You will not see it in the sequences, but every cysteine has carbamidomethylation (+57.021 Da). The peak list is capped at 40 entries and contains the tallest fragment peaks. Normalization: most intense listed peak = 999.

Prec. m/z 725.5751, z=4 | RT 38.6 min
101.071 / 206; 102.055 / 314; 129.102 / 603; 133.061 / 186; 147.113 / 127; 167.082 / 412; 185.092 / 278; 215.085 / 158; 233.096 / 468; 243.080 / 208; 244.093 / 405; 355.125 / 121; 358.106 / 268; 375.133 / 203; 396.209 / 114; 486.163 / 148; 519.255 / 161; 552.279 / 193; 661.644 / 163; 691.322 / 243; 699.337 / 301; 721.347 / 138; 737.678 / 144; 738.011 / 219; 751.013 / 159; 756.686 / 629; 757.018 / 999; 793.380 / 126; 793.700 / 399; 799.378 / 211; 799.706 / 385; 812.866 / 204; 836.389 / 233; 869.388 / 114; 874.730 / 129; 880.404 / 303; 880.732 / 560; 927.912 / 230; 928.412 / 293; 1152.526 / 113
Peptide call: EMDQQGN(deam)LKTENETQDNDQKGYGGAK - 0.40; EMDQQGNLKTENETQDNDQKGYGGAK via the M+1 peak - 0.40; EMDQQ(deam)GNLKTENETQDNDQKGYGGAK - 0.15
Neutral mass: 2898.271 Da
Labelled peaks (top candidate):
  101.07 immonium Q
  102.06 a1
  129.10 y1-H2O
  147.11 y1
  233.10 a2
  243.08 b2-H2O
  244.09 internal-DQ
  358.11 b3-H2O
  375.13 internal-MDQ
  396.21 y8-NH3^2
  486.16 b4-H2O
  519.26 y10^2
  552.28 y6
  661.64 y18^3
  691.32 y13^2
  699.34 y19^3
  737.68 y20^3
  738.01 y20^3 13C
  756.69 y21^3
  757.02 y21^3 13C
  799.38 y22^3
  799.71 y22^3 13C
  812.87 y15^2
  880.40 y24^3
  880.73 y24^3 13C
  927.91 y17^2
  928.41 y17^2 13C
  1152.53 y11

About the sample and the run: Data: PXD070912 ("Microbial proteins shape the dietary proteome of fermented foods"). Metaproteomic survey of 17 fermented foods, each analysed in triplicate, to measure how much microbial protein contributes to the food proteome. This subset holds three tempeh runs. The proteins were cleaved with trypsin. How were the spectra acquired? On Orbitrap Exploris 480, using HCD.